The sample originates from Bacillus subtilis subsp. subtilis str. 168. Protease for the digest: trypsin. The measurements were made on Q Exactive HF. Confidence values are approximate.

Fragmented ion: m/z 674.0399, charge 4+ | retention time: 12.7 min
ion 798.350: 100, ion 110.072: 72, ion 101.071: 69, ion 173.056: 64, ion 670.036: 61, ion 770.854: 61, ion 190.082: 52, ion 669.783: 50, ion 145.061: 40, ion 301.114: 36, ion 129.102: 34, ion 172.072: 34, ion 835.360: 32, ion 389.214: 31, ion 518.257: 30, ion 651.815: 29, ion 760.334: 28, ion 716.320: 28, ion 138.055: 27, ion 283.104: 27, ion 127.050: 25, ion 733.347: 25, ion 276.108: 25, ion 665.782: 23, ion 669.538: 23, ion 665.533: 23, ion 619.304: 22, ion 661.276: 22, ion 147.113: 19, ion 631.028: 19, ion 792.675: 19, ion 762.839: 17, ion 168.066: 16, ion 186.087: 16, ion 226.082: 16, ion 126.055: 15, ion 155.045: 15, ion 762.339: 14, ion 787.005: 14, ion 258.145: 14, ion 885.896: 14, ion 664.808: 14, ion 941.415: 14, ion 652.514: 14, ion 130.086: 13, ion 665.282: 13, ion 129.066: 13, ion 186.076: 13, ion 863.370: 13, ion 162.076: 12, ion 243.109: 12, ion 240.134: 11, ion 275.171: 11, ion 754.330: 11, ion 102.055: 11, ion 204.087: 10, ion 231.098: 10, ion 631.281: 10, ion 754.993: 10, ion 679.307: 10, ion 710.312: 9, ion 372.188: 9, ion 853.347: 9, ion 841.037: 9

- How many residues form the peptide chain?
  It contains 23 residues.

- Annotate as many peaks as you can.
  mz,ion
147.113,y1
275.171,y2
389.214,y3
518.257,y4
619.304,y5
733.347,y6
770.854,y13++
885.896,y15++
679.307,y17+++
760.334,y19+++
798.350,y20+++
841.037,y21+++
631.028,y21++++
173.056,b2
301.114,b3
129.102,y1-H2O
130.086,y1-NH3
258.145,y2-NH3
372.188,y3-NH3
716.320,y6-NH3
762.339,y13-NH3++
941.415,y16-NH3++
155.045,b2-H2O
283.104,b3-H2O
145.061,a2
669.538,p-H2O++++
669.783,p-NH3++++
186.087,int GQ
231.098,int TE
243.109,int QN
101.071,imm(Q)
102.055,imm(E)
110.072,imm(H)
631.281,y21++++ isotope
670.036,p-NH3++++ isotope
762.839,y13-NH3++ isotope

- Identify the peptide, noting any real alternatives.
  DGQNDQHQTEPSHTEQQNTENQK (99%)